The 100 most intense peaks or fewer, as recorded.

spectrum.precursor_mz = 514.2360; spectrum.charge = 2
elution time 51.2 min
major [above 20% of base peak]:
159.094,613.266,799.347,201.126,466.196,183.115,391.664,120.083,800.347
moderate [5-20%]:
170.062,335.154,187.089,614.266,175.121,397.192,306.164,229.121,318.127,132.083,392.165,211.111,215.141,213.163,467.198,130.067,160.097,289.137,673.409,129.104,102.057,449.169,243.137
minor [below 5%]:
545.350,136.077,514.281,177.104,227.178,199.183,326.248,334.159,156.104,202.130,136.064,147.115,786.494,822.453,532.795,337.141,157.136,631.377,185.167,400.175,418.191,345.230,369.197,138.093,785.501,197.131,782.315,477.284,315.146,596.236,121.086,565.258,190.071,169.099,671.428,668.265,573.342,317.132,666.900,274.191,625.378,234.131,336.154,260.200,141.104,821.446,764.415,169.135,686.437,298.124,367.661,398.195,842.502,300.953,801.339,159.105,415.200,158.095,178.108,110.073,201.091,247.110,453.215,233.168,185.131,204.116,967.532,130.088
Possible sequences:
* EVWFMC(cam)R	very strong
Molecular formula: C46H66N12O11S2
Matched intensity: 69%
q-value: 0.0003
Measured neutral mass: 1026.457 Da
Fragment ions:
159.094 → Imm-W
613.266 → y4+
799.347 → y5+
201.126 → a2+
466.196 → y3+
391.664 → y5-NH3++
120.083 → Imm-F
800.347 → y5+ isotope
335.154 → y2+
614.266 → y4+ isotope
175.121 → y1+
397.192 → b3-H2O+
306.164 → int. WF-CO
229.121 → b2+
318.127 → y2-NH3+
392.165 → y5-NH3++ isotope
211.111 → b2-H2O+
467.198 → y3+ isotope
160.097 → Imm-W isotope
102.057 → a1+
449.169 → y3-NH3+
334.159 → int. WF
202.130 → a2+ isotope
400.175 → y5++
782.315 → y5-NH3+
596.236 → y4-NH3+
121.086 → Imm-F isotope
336.154 → y2+ isotope
398.195 → b3-H2O+ isotope
415.200 → b3+
158.095 → y1-NH3+

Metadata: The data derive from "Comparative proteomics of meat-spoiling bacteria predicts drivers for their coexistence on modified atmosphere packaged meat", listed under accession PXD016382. Cells lysed in 8 M urea by bead beating, reduced (DTT), alkylated (chloroacetamide), trypsin digested, desalted; nanoLC C18 50 min gradient on Q Exactive HF-X, DDA, HCD, positive mode, label-free quantification. Recorded for this sample: material: bacterial cells; medium: meat simulation medium; time: exponential growth phase. Proteins were proteolysed with trypsin. Mass spectrometer Q Exactive HF-X, fragmentation HCD.